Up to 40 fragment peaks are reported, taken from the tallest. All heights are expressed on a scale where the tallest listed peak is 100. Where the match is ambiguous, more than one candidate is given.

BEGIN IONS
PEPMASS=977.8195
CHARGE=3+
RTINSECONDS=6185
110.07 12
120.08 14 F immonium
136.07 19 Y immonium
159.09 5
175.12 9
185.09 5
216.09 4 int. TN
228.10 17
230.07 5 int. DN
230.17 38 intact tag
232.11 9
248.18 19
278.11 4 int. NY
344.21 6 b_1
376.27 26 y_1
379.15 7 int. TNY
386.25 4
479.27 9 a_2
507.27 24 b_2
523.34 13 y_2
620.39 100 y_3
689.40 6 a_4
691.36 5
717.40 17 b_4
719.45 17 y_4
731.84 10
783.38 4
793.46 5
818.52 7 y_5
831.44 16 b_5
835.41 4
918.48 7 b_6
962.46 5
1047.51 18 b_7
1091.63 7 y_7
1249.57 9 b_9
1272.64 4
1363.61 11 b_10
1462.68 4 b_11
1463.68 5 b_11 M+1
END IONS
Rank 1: (tmt)-NYPLNSESDNVTNYIC(cam)VVPFK(tmt) (secure, 99%)
Mods: a TMT 6/10/11-plex tag on the N-terminus, carbamidomethylation on C16 and a TMT 6/10/11-plex tag on K21; Molecular formula: C126[13C]8H205N29[15N]2O40S; Cleavages seen: 15 of 20; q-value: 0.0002; Source protein: Vezatin (Vezt, Q3ZK22); Location: 283-303; Residues the ladder does not order: P3-L4, S8-D9, T12-Y14, I15-C16

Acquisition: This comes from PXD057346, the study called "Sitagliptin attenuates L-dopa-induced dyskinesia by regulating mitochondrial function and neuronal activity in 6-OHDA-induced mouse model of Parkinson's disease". In terms of species, the sample is from Mus musculus. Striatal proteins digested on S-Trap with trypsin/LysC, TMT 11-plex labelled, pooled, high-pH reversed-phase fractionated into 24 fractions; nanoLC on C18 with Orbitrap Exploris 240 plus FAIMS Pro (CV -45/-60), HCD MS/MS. Conditions of this sample: run type: fraction series; material: striatum; mixed conditions: vehicle + L-dopa and sitagliptin + L-dopa; fraction: fraction 11. Proteolysis was carried out with trypsin. MS/MS on Orbitrap Exploris 240, fragmentation by HCD.